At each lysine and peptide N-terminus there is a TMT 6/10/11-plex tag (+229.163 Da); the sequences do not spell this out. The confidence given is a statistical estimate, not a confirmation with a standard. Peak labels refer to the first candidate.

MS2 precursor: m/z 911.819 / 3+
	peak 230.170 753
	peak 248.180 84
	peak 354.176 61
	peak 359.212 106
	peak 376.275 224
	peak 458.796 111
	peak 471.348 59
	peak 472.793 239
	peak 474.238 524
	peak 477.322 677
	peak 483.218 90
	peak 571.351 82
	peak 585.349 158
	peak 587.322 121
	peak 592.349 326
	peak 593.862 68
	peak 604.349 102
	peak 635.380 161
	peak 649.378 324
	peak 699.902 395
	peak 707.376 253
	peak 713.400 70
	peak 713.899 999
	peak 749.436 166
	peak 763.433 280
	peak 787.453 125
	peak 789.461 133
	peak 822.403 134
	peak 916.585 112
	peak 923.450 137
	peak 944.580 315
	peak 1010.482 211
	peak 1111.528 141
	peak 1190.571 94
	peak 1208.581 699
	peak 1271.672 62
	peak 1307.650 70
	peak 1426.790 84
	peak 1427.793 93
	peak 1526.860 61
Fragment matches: 376.275 = y1 +K, 477.322 = y2 +T, 592.349 = y3 +D, 707.376 = y4 +D, 822.403 = y5 +D, 923.450 = y6 +T, 1010.482 = y7 +S, 1111.528 = y8 +T, 1208.581 = y9 +P, 1307.650 = y10 +V, 359.212 = b1 +E, 474.238 = b2 +D, 587.322 = b3 +L, 944.580 = b4 +K, 472.793 = b4 2+, 585.349 = b6 2+ +PQ, 649.378 = b7 2+ +Q, 1426.790 = b8 +E, 713.899 = b8 2+, 763.433 = b9 2+ +V, 1190.571 = y9-H2O, 916.585 = a4, 354.176 = int. PQQ, 471.348 = int. LK, 483.218 = int. PQQE, 230.170 = tag ion, 1427.793 = b8 isotope
Best match: EDLKPQQEVPTSTDDDTK, 99%
Mods: only the fixed ones | Chemical formula: C108[13C]12H196N25[15N]3O43 | Explained intensity: 82% | Backbone bonds with an ion: 16 of 17 | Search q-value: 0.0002 | Taxon: Drosophila melanogaster | Measured neutral mass: 2732.435 Da | Residues the ladder does not order: P5-Q6

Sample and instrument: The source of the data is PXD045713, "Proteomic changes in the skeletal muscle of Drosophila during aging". The sample was prepared from Drosophila melanogaster. Experimental condition: run type: fraction series; strain: w1118; material: thorax (skeletal muscle), male; mixed conditions: age 1 week and 8 weeks; fraction: 1. The enzyme used for digestion was trypsin. Instrument used: Orbitrap Fusion. Fragmentation used: HCD.